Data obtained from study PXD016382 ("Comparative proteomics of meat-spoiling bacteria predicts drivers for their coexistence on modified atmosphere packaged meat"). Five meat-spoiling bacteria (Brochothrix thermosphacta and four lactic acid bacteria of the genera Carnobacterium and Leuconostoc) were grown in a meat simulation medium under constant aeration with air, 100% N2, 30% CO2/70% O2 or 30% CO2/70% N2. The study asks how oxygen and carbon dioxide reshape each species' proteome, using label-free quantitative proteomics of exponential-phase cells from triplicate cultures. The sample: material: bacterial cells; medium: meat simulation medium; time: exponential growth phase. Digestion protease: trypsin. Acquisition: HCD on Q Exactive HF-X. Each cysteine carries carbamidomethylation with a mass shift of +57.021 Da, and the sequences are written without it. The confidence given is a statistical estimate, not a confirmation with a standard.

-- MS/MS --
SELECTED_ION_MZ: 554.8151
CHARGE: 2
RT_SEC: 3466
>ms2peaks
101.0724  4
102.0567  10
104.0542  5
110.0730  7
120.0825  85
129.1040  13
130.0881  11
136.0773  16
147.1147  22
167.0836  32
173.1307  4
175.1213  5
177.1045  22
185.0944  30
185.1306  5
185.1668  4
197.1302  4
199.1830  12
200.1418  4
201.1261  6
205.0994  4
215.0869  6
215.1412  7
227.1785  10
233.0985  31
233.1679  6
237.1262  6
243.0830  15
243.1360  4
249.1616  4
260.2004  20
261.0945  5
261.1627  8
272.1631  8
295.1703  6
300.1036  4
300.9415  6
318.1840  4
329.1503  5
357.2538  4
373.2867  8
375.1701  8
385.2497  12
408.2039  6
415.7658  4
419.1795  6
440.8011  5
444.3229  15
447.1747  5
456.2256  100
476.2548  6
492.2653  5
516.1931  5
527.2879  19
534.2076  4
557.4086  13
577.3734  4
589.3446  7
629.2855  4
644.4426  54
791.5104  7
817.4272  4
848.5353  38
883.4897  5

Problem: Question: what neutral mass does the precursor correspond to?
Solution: 1107.616 Da, from (m/z − 1.00728) × 2.

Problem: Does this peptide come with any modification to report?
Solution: No, there is none to report.

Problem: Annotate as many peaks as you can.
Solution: a1 = 102.0567, imm(M) = 104.0542, imm(F) = 120.0825, y1-18 = 129.1040, y1-17 = 130.0881, y1 = 147.1147, int SL-28 = 173.1307, int GF-28 = 177.1045, int LA = 185.1306, int II-28 = 199.1830, int SL = 201.1261, int GF = 205.0994, int II = 227.1785, a2 = 233.0985, b2-18 = 243.0830, y2 = 260.2004, b2 = 261.0945, int SLA = 272.1631, b3-18 = 300.1036, y3 = 373.2867, int SLAI = 385.2497, y8-18(2+) = 415.7658, y4 = 444.3229, b4-18 = 447.1747, b5-18 = 534.2076, y5 = 557.4086, y6 = 644.4426, y7 = 791.5104, y8 = 848.5353

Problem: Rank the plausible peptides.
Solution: EMGFSLAIIK
Assignment confidence: 0.99